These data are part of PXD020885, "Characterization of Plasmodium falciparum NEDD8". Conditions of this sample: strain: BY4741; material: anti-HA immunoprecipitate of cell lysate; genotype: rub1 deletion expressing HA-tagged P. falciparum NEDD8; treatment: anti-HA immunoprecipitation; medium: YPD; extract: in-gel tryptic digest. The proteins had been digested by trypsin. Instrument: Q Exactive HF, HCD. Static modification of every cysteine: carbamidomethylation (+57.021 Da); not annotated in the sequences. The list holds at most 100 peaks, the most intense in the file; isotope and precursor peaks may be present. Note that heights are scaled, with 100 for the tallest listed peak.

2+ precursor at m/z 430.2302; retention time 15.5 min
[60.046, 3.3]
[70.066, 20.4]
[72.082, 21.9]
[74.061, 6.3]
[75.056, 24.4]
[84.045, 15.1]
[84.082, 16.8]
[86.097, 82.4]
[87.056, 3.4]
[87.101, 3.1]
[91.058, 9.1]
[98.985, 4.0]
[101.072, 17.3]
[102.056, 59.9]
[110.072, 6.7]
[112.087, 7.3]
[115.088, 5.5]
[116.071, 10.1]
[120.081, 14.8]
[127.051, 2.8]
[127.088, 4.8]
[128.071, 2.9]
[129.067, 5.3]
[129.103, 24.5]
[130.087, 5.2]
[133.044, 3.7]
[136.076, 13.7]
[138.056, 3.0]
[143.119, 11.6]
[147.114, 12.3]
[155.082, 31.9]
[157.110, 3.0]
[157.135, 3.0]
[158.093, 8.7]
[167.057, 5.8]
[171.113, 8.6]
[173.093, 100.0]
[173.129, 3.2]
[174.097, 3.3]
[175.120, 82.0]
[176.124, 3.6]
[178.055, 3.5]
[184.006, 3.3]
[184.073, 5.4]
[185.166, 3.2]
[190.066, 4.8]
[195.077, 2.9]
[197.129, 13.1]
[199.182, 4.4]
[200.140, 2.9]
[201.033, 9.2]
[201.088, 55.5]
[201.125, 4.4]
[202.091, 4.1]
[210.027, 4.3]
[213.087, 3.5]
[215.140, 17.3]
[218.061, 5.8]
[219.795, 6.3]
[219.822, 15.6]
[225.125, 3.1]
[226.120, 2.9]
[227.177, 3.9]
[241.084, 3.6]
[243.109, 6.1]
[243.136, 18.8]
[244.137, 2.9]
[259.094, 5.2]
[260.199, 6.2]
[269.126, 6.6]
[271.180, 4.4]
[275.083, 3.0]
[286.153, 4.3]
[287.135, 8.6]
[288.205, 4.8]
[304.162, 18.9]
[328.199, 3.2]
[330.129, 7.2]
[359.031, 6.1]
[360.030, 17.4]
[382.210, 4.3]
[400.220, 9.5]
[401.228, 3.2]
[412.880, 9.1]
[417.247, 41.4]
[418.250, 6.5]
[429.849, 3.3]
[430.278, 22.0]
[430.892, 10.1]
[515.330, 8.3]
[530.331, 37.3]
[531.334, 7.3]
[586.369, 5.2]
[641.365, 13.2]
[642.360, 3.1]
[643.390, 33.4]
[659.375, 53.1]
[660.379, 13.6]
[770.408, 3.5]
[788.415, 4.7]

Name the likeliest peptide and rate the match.
AEEILER
Confidence: 99%

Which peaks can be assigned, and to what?
175.120 (y(1)); 304.162 (y(2)); 417.247 (y(3)); 530.331 (y(4)); 659.375 (y(5)); 788.415 (y(6)); 201.088 (b(2)); 330.129 (b(3)); 157.110 (y(1)-H2O); 158.093 (y(1)-NH3); 286.153 (y(2)-H2O); 287.135 (y(2)-NH3); 400.220 (y(3)-NH3); 641.365 (y(5)-H2O); 770.408 (y(6)-H2O); 173.093 (a(2)); 199.182 (int(IL-CO)); 215.140 (int(EI-CO)); 225.125 (int(EI-H2O)); 227.177 (int(IL)); 241.084 (int(EE-H2O)); 243.136 (int(EI)); 259.094 (int(EE)); 84.045 (immonium E-H2O); 86.097 (immonium L/I); 102.056 (immonium E); 112.087 (immonium R-NH3); 87.101 (immonium L/I isotope); 174.097 (a(2) isotope); 176.124 (y(1) isotope); 202.091 (b(2) isotope); 244.137 (int(EI) isotope); 401.228 (y(3)-NH3 isotope); 418.250 (y(3) isotope); 531.334 (y(4) isotope); 660.379 (y(5) isotope)

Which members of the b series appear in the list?
b2 and b3.

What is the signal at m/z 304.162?
The ion at m/z 304.162 is y(2), corresponding to the last 2 residues (ER), charge 1+.

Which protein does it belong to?
Large ribosomal subunit protein uL5A (RPL11A, P0C0W9), residues 76 to 82 (not unique: other genes encoding it, 1).

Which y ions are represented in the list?
y1, y2, y3, y4, y5 and y6.